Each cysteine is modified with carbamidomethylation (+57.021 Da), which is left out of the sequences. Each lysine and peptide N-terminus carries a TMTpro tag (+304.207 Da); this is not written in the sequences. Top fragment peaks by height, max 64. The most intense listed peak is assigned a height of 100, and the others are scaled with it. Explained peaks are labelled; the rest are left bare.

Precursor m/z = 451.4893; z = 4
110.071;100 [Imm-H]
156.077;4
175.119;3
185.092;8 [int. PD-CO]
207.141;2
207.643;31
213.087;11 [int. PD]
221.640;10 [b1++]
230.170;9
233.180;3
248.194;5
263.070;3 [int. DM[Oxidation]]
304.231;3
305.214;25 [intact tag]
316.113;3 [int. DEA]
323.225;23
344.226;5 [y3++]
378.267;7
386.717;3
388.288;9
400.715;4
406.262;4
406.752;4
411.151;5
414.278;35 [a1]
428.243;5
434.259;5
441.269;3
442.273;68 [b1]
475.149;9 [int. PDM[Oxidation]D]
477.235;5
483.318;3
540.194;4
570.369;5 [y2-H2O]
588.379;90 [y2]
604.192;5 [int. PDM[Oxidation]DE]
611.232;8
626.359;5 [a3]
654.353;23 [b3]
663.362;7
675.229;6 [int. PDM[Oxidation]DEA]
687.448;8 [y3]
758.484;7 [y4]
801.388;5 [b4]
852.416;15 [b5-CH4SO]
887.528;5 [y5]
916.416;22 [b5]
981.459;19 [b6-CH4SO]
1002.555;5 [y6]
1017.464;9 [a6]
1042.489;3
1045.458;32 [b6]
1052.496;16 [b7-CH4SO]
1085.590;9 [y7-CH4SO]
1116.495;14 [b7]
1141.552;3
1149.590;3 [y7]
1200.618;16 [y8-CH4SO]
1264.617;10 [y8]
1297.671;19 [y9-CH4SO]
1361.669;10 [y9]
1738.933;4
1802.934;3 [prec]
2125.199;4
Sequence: HPDM[Oxidation]DEAVHK
Estimated confidence: very high, 99%
Chemical formula: C65[13C]14H125N17[15N]4O24S; Bond coverage: 8 of 9; From protein: SH3 and multiple ankyrin repeat domains protein 1 (Shank1, Q9WV48); Position in protein: 759-768; Protein's organism: Rattus norvegicus; Order taken from the database: H9-K10

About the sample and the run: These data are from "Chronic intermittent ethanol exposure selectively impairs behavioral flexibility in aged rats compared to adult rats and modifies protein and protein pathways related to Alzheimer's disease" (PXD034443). Source organism: Rattus norvegicus. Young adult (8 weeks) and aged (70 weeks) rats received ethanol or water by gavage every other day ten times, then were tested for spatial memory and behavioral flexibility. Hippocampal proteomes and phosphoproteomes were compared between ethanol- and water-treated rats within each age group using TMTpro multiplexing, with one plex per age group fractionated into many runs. Conditions of this sample: material: hippocampus; time: young adult (8 weeks old at start); tmt mix: ethanol gavage and water gavage rats; fraction: 16. Digestion enzyme: trypsin. Instrument used: Q Exactive HF.